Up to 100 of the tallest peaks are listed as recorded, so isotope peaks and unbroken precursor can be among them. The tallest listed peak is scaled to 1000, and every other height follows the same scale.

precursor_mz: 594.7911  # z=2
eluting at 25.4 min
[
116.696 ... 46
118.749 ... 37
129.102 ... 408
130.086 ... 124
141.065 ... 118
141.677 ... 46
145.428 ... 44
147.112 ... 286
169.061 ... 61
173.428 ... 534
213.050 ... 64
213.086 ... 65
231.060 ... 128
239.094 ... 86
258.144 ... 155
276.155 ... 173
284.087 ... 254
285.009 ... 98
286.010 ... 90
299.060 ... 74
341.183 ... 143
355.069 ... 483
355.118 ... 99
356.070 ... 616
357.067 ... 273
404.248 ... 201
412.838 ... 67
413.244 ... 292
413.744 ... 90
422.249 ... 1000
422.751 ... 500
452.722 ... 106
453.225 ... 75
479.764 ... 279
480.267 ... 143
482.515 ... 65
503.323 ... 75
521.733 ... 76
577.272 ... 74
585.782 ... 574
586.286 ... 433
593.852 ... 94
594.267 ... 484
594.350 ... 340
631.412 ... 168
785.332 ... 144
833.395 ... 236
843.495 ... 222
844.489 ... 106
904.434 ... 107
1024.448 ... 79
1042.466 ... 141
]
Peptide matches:
1. (fo)-SDDPDKVKEK (prob. 0.55)
2. S(fo)DDPDKVKEK (prob. 0.30)
Localization is not certain.
Neutral mass: 1187.568 Da
Marked peaks under the best match: 129.102 y1-H2O; 130.086 y1-NH3; 147.112 y1; 213.050 b2-H2O; 213.086 internal-DP; 231.060 b2; 258.144 y2-H2O; 276.155 y2; 341.183 internal-PDK; 404.248 y3; 413.244 y7-H2O 2+; 413.744 y7-H2O 2+ isotope; 422.249 y7 2+; 422.751 y7 2+ isotope; 479.764 y8 2+; 480.267 y8 2+ isotope; 503.323 y4; 521.733 b9 2+; 585.782 p-H2O 2+; 586.286 p-H2O 2+ isotope; 631.412 y5; 785.332 b7; 843.495 y7; 1024.448 b9-H2O; 1042.466 b9

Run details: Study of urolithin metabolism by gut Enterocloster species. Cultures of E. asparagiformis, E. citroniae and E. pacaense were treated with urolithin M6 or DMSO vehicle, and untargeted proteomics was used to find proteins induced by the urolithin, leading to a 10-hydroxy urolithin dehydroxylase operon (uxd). Conditions of this sample: material: cell lysate; treatment: vehicle (DMSO); time: 4 h. Digest: trypsin. Instrument used: Orbitrap Fusion.